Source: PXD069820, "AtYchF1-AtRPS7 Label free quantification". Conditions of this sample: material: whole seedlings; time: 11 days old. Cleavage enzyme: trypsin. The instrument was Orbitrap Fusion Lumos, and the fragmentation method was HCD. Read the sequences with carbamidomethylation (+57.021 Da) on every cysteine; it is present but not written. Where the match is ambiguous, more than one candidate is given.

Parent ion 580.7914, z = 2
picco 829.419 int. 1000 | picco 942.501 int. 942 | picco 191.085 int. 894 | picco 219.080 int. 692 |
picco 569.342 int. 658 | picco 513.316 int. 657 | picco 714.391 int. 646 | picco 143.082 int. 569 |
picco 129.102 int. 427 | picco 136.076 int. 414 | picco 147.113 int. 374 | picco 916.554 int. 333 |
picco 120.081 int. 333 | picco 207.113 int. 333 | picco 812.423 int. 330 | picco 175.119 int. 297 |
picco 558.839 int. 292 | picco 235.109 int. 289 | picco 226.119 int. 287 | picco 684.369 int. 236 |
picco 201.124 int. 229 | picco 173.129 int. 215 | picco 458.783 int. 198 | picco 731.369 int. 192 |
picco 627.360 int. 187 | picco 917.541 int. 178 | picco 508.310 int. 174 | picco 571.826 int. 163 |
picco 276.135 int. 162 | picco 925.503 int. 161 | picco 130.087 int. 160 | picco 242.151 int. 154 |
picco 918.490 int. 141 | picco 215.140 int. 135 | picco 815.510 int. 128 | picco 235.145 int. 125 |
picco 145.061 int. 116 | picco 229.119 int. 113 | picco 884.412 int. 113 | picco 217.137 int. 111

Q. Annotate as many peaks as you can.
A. y1 (175.119), a2 (191.085), internal LD-CO (201.124), b2 (219.080), internal PQ (226.119), internal LD (229.119), internal QL (242.151), y4 (513.316), y5 (627.360), y6 (714.391), y7 (829.419), y8 (942.501)

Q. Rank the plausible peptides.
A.
* SMLDSNPQLR (prob. 0.99)

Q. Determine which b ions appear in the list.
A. b2.

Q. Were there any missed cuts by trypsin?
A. None present.

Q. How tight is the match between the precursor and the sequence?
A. Calculated m/z: 580.7901; error: +2.3 ppm.

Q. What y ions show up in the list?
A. y1, y4, y5, y6, y7 and y8.